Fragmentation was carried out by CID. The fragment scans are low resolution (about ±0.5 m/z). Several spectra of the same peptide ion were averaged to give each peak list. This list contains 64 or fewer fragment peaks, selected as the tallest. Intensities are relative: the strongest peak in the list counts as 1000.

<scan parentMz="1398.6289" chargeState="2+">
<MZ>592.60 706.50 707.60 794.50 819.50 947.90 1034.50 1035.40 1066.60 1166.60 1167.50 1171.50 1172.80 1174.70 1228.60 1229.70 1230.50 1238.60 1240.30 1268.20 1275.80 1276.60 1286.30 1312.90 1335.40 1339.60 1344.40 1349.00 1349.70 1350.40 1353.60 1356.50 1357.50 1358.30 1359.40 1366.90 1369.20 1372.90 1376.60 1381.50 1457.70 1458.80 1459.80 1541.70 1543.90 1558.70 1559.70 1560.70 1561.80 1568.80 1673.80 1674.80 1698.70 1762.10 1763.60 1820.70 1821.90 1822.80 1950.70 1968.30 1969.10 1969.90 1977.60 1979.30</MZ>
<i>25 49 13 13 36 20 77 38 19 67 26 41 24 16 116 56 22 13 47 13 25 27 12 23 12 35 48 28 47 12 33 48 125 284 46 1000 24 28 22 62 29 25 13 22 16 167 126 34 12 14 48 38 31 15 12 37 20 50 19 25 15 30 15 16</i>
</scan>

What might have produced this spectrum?
1. M[Oxidation]VAFSNYFFDTTQGHSQINGC[Carbamidomethyl]TVR - very strong

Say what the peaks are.
y6 (706.50), y7 (819.50), y9 (1034.50), y10 (1171.50), y11 (1228.60), y12 (1356.50), y13 (1457.70), y14 (1558.70), y15 (1673.80), y16 (1820.70), y20++ (1166.60), y21++ (1240.30), y22++ (1275.80), y14-NH3 (1541.70), y6 iso1 (707.60), y9 iso1 (1035.40), y11 iso1 (1229.70), y13 iso1 (1458.80), y14 iso1 (1559.70), y15 iso1 (1674.80)

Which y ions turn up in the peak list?
y6, y7, y9, y10, y11, y12, y13, y14, y15, y16, y20, y21 and y22.

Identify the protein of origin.
Tryptophanase (tnaA, P0A853), residues 128 to 151.